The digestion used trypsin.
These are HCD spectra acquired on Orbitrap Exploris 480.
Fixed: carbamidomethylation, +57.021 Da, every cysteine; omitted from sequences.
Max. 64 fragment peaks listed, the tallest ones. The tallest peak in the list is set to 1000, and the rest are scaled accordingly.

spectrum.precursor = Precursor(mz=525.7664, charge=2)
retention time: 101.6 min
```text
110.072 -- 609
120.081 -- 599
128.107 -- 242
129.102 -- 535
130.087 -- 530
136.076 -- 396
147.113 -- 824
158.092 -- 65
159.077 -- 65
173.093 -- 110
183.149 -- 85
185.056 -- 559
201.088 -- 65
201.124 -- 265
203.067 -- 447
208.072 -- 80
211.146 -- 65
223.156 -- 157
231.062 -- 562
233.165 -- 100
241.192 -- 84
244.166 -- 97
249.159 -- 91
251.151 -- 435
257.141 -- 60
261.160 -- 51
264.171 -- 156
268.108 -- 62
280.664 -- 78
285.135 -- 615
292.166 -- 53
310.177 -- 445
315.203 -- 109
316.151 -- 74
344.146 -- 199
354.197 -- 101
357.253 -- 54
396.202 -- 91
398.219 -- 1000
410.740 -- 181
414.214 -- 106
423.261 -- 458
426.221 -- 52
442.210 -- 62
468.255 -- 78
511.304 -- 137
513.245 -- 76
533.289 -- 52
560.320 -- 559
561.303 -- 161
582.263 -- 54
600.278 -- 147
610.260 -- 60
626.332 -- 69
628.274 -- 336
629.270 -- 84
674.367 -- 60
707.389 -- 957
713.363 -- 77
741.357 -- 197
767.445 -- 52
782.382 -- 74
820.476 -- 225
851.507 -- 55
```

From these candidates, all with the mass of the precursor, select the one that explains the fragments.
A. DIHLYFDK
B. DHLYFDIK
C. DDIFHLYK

C

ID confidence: 99%
Peak identities:
110.072 imm H
120.081 imm F
129.102 y1-H2O
130.087 y1-NH3
136.076 imm Y
147.113 y1
203.067 a2
223.156 int(HL-CO)
231.062 b2
233.165 int(IF-CO)
251.151 int(HL)
257.141 int(FH-CO)
261.160 int(IF)
280.664 y4(2+)
285.135 int(FH)
292.166 y2-H2O
310.177 y2
316.151 a3
344.146 b3
354.197 y5(2+)
398.219 int(IFH)
410.740 y6(2+)
414.214 int(HLY)
423.261 y3
468.255 y7(2+)
511.304 int(IFHL)
513.245 int(DIFH)
560.320 y4
600.278 a5
610.260 b5-H2O
628.274 b5
707.389 y5
713.363 a6
741.357 b6
820.476 y6